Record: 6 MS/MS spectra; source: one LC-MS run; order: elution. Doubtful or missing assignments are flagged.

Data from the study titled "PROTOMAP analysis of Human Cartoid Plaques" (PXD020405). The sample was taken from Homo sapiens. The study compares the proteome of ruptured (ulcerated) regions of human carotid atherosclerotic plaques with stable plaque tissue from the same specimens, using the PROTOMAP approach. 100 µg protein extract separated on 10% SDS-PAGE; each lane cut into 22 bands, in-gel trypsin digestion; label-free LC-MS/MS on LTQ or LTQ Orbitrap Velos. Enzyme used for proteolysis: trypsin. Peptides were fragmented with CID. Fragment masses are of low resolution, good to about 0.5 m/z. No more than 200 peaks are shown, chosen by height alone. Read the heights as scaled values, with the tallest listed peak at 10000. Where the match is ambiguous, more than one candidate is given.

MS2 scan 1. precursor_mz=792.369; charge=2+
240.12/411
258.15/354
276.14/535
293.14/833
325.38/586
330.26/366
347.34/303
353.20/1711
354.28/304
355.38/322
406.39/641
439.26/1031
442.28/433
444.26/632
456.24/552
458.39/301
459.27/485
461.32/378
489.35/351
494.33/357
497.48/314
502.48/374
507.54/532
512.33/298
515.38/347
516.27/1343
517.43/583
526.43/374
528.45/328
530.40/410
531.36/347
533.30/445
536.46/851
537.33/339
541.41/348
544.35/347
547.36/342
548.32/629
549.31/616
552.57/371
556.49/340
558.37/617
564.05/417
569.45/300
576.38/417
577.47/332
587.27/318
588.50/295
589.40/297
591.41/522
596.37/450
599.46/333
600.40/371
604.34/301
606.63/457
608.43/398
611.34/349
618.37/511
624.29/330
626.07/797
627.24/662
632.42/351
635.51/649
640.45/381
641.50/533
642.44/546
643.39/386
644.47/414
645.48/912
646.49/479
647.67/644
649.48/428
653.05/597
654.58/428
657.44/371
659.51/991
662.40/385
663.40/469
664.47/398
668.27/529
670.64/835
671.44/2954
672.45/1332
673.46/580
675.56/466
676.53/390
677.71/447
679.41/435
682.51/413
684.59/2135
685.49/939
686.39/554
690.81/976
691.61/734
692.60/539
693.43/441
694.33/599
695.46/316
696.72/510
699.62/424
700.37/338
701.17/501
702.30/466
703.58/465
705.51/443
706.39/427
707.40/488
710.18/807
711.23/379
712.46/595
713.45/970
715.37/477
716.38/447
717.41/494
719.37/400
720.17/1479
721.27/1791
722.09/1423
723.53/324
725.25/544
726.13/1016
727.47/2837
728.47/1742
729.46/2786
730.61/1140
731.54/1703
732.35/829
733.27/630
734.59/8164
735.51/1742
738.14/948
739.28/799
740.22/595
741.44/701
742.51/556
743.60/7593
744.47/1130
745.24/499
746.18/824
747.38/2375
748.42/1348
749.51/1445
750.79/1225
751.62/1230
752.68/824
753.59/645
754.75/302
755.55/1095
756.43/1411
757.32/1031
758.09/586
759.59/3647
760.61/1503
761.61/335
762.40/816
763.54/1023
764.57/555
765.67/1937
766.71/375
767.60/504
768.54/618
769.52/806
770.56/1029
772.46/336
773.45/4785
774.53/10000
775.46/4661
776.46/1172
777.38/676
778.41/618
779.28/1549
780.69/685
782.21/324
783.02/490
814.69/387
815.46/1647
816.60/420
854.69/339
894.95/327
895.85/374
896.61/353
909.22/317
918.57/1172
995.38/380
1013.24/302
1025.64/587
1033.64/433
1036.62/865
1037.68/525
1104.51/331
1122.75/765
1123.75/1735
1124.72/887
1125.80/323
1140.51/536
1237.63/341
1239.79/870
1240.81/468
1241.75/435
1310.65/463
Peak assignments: [(743.60, "parent-H3PO4 2+"), (671.44, "y6"), (729.46, "b8-NH3"), (1123.75, "y10 or b11"), (815.46, "b9-H3PO4"), (672.45, "y6 M+1"), (730.61, "b8-NH3 M+1"), (645.48, "b7"), (1036.62, "y9"), (670.64, "b14-H3PO4 2+"), (1037.68, "y9 M+1"), (646.49, "b7 M+1"), (816.60, "b9-H3PO4 M+1"), (530.40, "b6-H2O"), (1237.63, "b12"), (347.34, "y3")]
Best hit: KSSTGSPTS(+79.97)PLNAEK - 95%

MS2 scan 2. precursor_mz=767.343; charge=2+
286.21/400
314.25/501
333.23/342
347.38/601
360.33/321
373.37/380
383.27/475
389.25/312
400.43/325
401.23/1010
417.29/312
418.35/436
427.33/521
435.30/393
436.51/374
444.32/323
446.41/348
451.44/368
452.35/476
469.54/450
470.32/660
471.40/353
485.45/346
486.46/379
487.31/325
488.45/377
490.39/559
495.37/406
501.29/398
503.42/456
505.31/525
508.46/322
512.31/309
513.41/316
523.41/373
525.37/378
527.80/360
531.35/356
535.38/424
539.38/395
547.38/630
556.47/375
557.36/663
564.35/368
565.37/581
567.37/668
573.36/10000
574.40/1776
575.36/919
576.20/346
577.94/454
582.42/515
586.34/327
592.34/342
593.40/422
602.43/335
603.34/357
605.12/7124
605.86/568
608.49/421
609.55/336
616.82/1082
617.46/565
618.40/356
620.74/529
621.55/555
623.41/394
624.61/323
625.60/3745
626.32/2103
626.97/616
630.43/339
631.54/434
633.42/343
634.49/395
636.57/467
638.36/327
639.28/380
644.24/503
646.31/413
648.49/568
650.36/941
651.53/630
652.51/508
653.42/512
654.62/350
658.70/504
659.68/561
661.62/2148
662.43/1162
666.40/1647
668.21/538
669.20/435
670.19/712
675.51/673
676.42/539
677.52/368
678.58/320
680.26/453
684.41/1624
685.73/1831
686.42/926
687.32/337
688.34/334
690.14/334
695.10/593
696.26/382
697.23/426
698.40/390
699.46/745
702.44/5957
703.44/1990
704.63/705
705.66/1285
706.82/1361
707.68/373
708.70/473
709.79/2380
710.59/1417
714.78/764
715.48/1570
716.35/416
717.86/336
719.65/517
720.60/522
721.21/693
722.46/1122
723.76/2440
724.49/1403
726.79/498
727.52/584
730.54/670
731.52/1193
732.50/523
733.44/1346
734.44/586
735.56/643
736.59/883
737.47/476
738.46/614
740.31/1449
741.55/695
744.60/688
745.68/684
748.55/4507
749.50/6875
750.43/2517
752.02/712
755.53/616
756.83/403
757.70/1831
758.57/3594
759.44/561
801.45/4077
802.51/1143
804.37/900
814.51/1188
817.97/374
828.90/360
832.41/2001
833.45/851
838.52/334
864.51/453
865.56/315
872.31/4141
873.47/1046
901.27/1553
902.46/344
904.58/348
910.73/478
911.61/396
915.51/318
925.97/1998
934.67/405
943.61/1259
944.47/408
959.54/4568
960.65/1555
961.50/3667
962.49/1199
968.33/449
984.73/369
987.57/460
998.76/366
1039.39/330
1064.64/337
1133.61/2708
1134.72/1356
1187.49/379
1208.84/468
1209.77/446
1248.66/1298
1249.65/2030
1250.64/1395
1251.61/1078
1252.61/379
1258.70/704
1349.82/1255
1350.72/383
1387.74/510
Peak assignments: [(573.36, "y11 2+"), (959.54, "b10"), (872.31, "b9"), (758.57, "parent-H2O 2+"), (1133.61, "b11"), (1134.72, "b11 M+1"), (943.61, "y8-NH3"), (873.47, "b9 M+1"), (401.23, "y3"), (1258.70, "y12"), (944.47, "y8-NH3 M+1"), (389.25, "b3")]
Best hit: C(+57.02)DIGGALGQSC(+71.04)EPR - 60% / anything else - 40%

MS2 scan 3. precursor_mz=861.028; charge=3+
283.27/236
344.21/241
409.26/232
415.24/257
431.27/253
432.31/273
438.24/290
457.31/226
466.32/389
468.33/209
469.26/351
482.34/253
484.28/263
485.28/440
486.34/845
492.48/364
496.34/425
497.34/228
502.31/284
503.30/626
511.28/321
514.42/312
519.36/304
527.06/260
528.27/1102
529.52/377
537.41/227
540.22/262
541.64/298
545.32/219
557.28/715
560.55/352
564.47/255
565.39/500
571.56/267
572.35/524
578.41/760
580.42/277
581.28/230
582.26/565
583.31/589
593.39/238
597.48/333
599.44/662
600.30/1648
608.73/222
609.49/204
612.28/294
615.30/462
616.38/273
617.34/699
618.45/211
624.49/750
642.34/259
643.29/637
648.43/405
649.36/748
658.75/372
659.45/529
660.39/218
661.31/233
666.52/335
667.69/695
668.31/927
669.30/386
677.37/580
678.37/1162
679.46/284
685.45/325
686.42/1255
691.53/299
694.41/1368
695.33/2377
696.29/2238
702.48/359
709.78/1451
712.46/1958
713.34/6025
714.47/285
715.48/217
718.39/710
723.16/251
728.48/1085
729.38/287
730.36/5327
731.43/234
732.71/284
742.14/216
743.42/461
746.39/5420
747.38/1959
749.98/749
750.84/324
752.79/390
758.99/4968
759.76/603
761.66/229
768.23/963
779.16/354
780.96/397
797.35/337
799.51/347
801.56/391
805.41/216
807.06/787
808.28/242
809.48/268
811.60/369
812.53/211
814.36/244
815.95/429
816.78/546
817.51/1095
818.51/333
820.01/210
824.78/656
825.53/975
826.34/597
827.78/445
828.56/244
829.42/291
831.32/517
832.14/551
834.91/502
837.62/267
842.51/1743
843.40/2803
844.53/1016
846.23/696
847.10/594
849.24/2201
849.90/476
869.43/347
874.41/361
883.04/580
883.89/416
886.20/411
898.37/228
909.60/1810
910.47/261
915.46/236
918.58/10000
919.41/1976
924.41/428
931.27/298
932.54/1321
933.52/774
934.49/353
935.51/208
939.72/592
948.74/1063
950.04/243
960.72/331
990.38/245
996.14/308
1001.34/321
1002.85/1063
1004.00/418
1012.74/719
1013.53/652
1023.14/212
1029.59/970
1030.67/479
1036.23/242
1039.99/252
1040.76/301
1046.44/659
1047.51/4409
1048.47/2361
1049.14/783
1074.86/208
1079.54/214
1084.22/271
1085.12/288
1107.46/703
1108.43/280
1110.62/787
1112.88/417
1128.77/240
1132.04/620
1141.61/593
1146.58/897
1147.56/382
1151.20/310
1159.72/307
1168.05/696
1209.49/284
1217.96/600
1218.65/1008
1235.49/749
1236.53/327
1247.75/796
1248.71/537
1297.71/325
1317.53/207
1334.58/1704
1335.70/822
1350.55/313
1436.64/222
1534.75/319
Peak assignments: [(918.58, "b17 2+"), (746.39, "y7"), (758.99, "b14-H2O 2+"), (1047.51, "y10"), (747.38, "y7 M+1"), (909.60, "b17-H2O 2+"), (1334.58, "b12"), (932.54, "y9"), (686.42, "b7"), (817.51, "y8"), (728.48, "y7-H2O"), (948.74, "y17 2+"), (1002.85, "b19 2+"), (1029.59, "y10-H2O"), (768.23, "b14 2+"), (1146.58, "y11"), (486.34, "b5"), (1335.70, "b12 M+1"), (578.41, "y5"), (1235.49, "b11"), (649.36, "y6"), (557.28, "b6"), (1107.46, "b10"), (1030.67, "y10-H2O M+1"), (1147.56, "y11 M+1"), (818.51, "y8 M+1"), (1236.53, "b11 M+1"), (1534.75, "b14"), (1108.43, "b10 M+1")]
Best hit: NDAGQAEC(+57.02)SC(+71.04)QVTVDDAPASENTK - 90%

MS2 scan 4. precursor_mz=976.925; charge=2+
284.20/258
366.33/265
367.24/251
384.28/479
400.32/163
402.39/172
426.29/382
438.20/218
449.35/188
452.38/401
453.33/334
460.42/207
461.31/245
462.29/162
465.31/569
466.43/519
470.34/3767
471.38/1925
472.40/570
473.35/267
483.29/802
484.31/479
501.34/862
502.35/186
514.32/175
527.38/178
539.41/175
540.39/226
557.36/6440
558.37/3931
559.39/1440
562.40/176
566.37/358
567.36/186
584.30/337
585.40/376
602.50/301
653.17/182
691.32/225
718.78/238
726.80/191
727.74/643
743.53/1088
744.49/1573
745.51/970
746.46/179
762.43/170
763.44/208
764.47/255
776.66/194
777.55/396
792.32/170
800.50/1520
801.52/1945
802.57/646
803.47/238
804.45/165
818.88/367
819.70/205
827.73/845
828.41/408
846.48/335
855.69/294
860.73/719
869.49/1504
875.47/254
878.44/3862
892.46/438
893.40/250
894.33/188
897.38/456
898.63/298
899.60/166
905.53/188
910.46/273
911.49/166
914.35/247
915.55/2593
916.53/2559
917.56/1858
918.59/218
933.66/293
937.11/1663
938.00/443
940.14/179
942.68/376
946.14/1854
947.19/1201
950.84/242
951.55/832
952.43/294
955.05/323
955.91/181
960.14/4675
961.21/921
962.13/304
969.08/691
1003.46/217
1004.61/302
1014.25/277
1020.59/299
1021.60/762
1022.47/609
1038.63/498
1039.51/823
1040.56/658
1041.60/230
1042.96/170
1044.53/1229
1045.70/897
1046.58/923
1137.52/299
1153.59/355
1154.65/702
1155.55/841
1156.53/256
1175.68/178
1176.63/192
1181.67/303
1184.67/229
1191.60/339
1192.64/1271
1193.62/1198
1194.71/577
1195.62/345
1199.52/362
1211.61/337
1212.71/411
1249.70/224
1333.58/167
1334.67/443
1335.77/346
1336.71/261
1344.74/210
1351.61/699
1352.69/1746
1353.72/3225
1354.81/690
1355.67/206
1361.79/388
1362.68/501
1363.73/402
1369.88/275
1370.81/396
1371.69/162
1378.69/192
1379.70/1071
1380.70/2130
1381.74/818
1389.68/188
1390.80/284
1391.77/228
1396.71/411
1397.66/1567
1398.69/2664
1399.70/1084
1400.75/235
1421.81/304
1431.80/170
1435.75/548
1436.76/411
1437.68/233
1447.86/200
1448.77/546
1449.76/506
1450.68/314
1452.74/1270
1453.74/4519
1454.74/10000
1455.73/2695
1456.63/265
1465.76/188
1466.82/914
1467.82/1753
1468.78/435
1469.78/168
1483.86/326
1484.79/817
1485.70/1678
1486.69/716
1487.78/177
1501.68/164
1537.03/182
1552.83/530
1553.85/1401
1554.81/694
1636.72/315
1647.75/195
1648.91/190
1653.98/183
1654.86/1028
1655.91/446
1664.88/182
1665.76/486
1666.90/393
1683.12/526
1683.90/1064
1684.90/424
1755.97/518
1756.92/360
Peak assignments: [(557.36, "y5"), (470.34, "y4"), (915.55, "y8"), (744.49, "b7-H2O"), (800.50, "y7"), (1192.64, "b11-H2O"), (1452.74, "y12"), (1044.53, "y9"), (1193.62, "b11-H2O M+1"), (743.53, "y6"), (1379.70, "b12-NH3"), (1045.70, "y9 M+1"), (501.34, "b5"), (483.29, "b5-H2O"), (1351.61, "y11"), (1038.63, "b9"), (384.28, "b4-H2O"), (892.46, "b8-NH3"), (1396.71, "b12"), (452.38, "y4-H2O"), (585.40, "b6-NH3"), (1153.59, "b10"), (1191.60, "y10"), (584.30, "b6-H2O"), (602.50, "b6"), (284.20, "b3-NH3"), (893.40, "b8-NH3 M+1"), (540.39, "y5-NH3"), (502.35, "b5 M+1")]
Best hit: AQTTVTC(+57.02)M(+15.99)EN(+0.98)GWSPTPR - 40% / anything else - 60%

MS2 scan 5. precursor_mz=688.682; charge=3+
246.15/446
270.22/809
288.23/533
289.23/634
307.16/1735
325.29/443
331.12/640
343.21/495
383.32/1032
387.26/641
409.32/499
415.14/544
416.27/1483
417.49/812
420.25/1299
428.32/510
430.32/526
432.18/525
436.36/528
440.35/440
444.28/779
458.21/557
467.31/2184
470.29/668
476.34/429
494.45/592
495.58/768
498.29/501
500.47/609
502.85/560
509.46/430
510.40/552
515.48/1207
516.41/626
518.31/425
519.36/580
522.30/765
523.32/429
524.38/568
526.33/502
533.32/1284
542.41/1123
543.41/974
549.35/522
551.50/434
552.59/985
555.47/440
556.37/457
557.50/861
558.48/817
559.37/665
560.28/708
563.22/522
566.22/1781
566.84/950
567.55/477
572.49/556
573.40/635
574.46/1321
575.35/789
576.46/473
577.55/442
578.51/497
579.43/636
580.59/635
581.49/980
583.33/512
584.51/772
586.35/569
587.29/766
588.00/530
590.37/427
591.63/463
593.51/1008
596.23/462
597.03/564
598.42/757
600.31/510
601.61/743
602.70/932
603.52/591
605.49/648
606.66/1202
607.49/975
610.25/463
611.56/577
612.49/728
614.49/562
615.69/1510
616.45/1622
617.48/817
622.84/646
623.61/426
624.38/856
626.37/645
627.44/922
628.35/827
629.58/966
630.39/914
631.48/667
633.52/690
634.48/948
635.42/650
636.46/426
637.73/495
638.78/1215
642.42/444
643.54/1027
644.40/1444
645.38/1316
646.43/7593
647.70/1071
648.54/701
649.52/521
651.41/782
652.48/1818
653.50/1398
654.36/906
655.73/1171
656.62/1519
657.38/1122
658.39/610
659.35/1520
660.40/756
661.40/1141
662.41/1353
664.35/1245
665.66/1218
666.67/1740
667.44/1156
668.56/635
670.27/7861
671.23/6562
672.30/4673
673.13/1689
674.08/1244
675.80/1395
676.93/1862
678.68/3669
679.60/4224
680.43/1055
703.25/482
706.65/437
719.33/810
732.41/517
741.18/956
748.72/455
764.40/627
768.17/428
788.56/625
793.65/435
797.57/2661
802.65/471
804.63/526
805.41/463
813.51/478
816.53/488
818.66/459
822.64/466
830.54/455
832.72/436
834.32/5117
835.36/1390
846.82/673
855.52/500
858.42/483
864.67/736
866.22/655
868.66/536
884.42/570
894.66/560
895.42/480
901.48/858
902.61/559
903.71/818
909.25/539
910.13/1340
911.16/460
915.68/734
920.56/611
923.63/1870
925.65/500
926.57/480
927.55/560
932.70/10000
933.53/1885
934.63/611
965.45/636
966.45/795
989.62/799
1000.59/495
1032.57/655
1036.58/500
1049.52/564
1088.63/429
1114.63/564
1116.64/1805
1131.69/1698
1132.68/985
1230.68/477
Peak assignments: [(932.70, "y18 2+"), (834.32, "y8"), (797.57, "y15 2+"), (467.31, "b9 2+ or y9 2+"), (933.53, "y9 or b9"), (1131.69, "b11 or y11"), (644.40, "y6-H2O"), (835.36, "y8 M+1"), (662.41, "y6"), (741.18, "y14 2+"), (557.50, "b11-H2O 2+ or y11-H2O 2+"), (719.33, "y7"), (1230.68, "b12")]
Best hit: SLGNVIHPDVVVN(+0.98)GGQDQSK - 99%

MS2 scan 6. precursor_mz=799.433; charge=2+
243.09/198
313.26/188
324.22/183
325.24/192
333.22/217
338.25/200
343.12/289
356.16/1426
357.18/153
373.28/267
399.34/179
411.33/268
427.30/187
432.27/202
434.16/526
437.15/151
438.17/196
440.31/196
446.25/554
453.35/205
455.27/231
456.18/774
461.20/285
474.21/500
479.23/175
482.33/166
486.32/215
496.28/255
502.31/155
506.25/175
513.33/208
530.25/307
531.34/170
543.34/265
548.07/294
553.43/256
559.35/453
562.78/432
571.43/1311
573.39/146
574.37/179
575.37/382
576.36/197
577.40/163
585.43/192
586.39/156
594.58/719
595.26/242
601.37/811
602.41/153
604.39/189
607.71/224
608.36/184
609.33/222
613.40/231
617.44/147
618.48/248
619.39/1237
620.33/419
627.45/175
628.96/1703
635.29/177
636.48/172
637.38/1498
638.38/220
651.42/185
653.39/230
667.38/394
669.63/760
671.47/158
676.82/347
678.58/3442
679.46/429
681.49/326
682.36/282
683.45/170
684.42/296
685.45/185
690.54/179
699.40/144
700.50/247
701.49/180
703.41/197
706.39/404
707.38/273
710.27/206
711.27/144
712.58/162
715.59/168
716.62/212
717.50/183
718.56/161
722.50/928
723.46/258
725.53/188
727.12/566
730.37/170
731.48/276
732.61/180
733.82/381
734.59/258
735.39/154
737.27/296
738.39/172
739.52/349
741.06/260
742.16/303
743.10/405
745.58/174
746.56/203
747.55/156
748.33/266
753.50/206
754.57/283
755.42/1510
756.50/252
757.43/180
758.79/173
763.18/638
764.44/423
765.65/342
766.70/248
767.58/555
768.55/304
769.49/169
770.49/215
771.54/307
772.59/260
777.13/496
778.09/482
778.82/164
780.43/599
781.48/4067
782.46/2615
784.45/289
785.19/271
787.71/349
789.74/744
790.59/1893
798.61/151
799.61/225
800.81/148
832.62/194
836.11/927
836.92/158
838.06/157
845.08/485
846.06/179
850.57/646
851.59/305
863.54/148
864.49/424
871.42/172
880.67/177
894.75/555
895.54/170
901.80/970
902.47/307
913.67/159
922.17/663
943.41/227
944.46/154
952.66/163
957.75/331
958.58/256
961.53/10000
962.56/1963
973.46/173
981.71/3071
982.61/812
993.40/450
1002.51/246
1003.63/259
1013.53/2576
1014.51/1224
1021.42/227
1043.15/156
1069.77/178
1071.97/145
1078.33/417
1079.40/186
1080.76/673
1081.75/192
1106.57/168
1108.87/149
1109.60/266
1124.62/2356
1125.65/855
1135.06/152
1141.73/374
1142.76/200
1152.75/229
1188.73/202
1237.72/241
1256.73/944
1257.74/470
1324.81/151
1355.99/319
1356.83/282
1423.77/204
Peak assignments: [(678.58, "y11 2+"), (1013.53, "y8"), (1124.62, "y9-NH3 or a9"), (790.59, "parent-H2O 2+"), (628.96, "y10 2+"), (571.43, "y9 2+"), (1014.51, "y8 M+1"), (1256.73, "y10"), (722.50, "y6"), (850.57, "y7"), (446.25, "y4"), (1257.74, "y10 M+1"), (559.35, "y5"), (1141.73, "y9"), (851.59, "y7 M+1"), (731.48, "b6-NH3"), (748.33, "b6"), (723.46, "y6 M+1"), (1152.75, "b9"), (333.22, "y3"), (1423.77, "b12"), (1142.76, "y9 M+1")]
Best hit: LEVN(+0.98)KYQYLLTGR - 98%